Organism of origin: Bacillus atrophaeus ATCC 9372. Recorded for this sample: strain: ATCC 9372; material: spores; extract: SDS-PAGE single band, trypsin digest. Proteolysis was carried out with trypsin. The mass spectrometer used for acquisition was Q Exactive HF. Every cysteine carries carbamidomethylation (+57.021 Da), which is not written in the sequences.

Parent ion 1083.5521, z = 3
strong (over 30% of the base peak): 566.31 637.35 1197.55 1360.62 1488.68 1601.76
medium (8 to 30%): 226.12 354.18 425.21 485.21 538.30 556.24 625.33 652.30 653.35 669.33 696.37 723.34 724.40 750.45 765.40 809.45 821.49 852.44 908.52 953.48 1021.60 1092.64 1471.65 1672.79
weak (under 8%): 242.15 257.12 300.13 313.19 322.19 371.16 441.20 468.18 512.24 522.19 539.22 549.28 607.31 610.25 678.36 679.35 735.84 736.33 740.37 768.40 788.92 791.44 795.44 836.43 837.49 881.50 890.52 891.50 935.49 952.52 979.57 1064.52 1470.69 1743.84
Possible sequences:
- ALSPQQAIVLAGQNNAAIQYDETSQAPFFR [high]
Mods: none; Elemental formula: C144H222N40O46; Theoretical neutral mass: 3247.6262 Da; Mass error: +2.5 ppm; Matched intensity: 79%; Cleavages seen: 18 of 29; Protein match: Spore peptidoglycan hydrolase (BATR1942_18690, A0ABN3ZFU9); Protein's organism: Bacillus atrophaeus; Neutral mass: 3247.634 Da
Fragment matches:
- int. PQ, 226.12
- int. IQ, 242.15
- int. QQ, 257.12
- int. GQN, 300.13
- int. QAI, 313.19
- y2, 322.19
- int. PQQ, 354.18
- int. PQQA, 425.21
- int. PQQAI, 538.30
- y4-NH3, 549.28
- y4, 566.31
- b6-H2O, 607.31
- b6, 625.33
- y5, 637.35
- b7-H2O, 678.36
- b7-NH3, 679.35
- b7, 696.37
- y12-H2O^2, 735.84
- y12-NH3^2, 736.33
- y6, 765.40
- b8-H2O, 791.44
- b8, 809.45
- y7, 852.44
- b9-NH3, 891.50
- b9, 908.52
- y8, 953.48
- b10, 1021.60
- y9-H2O, 1064.52
- b11, 1092.64
- y10, 1197.55
- y11, 1360.62
- y12-NH3, 1471.65
- y12, 1488.68
- y13, 1601.76
- y14, 1672.79
- y15, 1743.84